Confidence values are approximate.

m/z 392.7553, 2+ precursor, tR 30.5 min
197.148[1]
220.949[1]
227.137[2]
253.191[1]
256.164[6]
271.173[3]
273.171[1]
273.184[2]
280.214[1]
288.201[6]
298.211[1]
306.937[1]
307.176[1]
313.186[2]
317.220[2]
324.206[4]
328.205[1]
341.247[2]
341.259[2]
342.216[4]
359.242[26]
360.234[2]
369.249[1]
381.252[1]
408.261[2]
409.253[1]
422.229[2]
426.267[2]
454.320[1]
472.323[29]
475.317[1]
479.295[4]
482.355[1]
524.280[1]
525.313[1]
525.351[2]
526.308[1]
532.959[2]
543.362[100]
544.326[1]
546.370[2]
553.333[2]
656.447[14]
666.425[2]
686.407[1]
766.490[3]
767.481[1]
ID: QIALAIR
Reliability: 95%
Chemical formula: C35H65N11O9
Theoretical neutral mass: 783.4967 Da
Precursor error: -0.8 ppm
Matched intensity: 79%
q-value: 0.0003
Protein match: 5-methyltetrahydropteroyltriglutamate--homocysteine methyltransferase (metE, Q9AAW1)
Protein positions: 600-606
Fragment ions: 543.36 = y5; 472.32 = y4; 359.24 = y3; 656.45 = y6; 288.20 = y2; 256.16 = internal-ALA; 342.22 = y3-NH3; 479.30 = b5-H2O; 271.17 = y2-NH3; 313.19 = b3; 408.26 = b4-H2O; 426.27 = b4; 369.25 = internal-IALA; 298.21 = internal-IAL

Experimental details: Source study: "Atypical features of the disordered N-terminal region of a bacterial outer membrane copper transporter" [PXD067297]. Derived from Caulobacter vibrioides NA1000. Experimental condition: strain: NA1000; medium: PYE. The digesting enzyme was trypsin. What were the spectra measured on? timsTOF Pro.